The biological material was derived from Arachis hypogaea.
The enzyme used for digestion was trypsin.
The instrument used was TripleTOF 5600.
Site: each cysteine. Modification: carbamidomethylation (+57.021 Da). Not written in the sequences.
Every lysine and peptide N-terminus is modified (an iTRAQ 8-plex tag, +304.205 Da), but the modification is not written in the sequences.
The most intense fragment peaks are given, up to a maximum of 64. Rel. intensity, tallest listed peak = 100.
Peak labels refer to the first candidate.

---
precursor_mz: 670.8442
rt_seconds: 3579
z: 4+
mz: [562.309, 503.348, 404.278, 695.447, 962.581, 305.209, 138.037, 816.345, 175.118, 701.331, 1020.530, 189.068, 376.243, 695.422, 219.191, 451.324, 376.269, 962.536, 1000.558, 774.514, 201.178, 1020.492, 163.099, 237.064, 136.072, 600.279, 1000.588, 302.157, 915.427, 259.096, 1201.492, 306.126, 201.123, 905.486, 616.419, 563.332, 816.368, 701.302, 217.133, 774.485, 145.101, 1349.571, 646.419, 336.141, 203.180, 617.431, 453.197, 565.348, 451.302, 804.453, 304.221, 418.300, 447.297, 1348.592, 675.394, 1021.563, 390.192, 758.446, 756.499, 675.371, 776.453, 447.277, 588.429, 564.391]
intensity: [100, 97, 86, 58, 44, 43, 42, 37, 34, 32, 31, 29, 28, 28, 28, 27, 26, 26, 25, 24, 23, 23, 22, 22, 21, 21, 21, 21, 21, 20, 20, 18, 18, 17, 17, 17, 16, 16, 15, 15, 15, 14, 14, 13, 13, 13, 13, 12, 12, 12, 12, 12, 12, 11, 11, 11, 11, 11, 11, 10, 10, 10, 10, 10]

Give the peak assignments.
y1+ at 175.118; y4+ at 600.279; y5+ at 701.331; y6+ at 816.345; y7+ at 915.427; y10+ at 1201.492; y11+ at 1348.592; b1+ at 404.278; b2+ at 503.348; b5+ at 774.514; b7+ at 962.581; b5-H2O+ at 756.499; a3+ at 588.429

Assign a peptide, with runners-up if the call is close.
VVITGMGLASVFGNDVDTFYDR
Conf.: firm

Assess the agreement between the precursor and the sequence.
Theoretical m/z = 670.8453, thus error = -1.6 ppm.

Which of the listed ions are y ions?
y1, y4, y5, y6, y7, y10 and y11.

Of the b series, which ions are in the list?
b1, b2, b5 and b7.

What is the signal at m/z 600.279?
The ion y4+ accounts for m/z 600.279: the last 4 residues (FYDR), charge 1+.